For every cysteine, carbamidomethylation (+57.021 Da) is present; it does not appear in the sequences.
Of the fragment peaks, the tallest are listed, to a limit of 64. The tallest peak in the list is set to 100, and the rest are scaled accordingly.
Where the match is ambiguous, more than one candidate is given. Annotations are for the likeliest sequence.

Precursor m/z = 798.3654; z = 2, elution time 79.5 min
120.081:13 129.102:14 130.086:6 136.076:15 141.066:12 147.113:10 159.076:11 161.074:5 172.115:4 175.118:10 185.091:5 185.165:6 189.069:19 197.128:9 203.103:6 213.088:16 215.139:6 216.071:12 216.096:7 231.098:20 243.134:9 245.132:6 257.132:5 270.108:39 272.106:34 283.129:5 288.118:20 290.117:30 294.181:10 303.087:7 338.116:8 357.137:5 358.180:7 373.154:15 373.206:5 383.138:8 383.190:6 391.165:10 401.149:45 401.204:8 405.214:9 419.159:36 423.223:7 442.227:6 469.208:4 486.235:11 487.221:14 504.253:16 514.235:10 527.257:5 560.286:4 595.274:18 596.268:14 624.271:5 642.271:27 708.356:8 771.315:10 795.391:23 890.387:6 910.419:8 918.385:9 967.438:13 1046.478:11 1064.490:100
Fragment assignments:
mz,ion
120.081,imm F
129.102,y1-H2O
130.086,y1-NH3
141.066,internal GT-H2O
147.113,y1
159.076,internal GT
161.074,a2
189.069,b2
203.103,internal TE-CO
213.088,internal TE-H2O
215.139,internal EI-CO
231.098,internal TE
243.134,internal EI
270.108,internal PGD
272.106,b3-H2O
288.118,internal GTE
290.117,b3
294.181,y2
357.137,internal PGDS
383.190,internal IPGD
391.165,a4
401.149,b4-H2O
401.204,internal GTEI
405.214,y3-H2O
419.159,b4
423.223,y3
514.235,b5-H2O
595.274,y5
708.356,y6
795.391,y7
910.419,y8
967.438,y9
1046.478,y10-H2O
1064.490,y10
Best match: MGTEIPGDSLGDEFK (near certain)
Error: -1.4 ppm | Intensity explained: 69% | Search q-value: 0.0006 | Source protein: 40S ribosomal protein S6 (KXV57_006734, A0A229WNM5) | Residues: 32-46 | Species: Aspergillus fumigatus

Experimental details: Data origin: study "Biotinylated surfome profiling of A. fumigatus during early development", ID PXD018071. Sample organism: Aspergillus fumigatus CEA10. Experimental condition: strain: CEA10; extract: SDS buffer extract. The proteins underwent trypsin digestion. Spectra from Q Exactive HF.